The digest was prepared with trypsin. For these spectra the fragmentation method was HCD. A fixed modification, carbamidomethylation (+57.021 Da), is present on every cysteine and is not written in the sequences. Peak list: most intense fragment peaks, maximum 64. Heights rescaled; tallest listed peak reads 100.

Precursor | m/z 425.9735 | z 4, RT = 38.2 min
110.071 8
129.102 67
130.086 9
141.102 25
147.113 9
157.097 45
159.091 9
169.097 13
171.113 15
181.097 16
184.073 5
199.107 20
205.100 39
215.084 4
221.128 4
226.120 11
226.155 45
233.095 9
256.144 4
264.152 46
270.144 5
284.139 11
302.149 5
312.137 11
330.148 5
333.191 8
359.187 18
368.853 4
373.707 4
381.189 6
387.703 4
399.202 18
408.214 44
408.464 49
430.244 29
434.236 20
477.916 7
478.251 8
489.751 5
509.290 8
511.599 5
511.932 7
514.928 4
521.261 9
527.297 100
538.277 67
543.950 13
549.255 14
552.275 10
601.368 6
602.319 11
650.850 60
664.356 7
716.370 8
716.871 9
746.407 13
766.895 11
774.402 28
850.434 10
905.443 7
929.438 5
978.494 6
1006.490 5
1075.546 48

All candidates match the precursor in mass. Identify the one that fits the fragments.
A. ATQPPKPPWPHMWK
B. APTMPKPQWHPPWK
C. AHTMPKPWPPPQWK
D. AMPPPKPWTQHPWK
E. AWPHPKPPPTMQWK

B

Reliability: 0.99
Assignments:
ion	m/z
imm(H)	110.071
y1-H2O	129.102
y1-NH3	130.086
a2	141.102
y1	147.113
imm(W)	159.091
b2	169.097
internal PT-CO	171.113
internal PT-H2O	181.097
internal PT	199.107
internal TM-CO	205.100
internal TM-H2O	215.084
internal PQ	226.120
internal PK	226.155
internal TM	233.095
internal PW-CO	256.144
y4++	264.152
b3	270.144
internal PW	284.139
internal PTM-H2O	312.137
internal PTM	330.148
y2	333.191
y8+++	359.187
internal PPW	381.189
y13++++	408.214
y13++++ M+1	408.464
y3	430.244
y10+++	434.236
y11+++	477.916
y11+++ M+1	478.251
y7++	489.751
y4-H2O	509.290
y12+++	511.599
y12+++ M+1	511.932
y4	527.297
y8++	538.277
y13+++	543.950
internal PQWH	549.255
y9++	602.319
y10++	650.850
y5	664.356
y11++	716.370
y11++ M+1	716.871
y12++	766.895
internal PKPQWH	774.402
y6	850.434
y7	978.494
y8	1075.546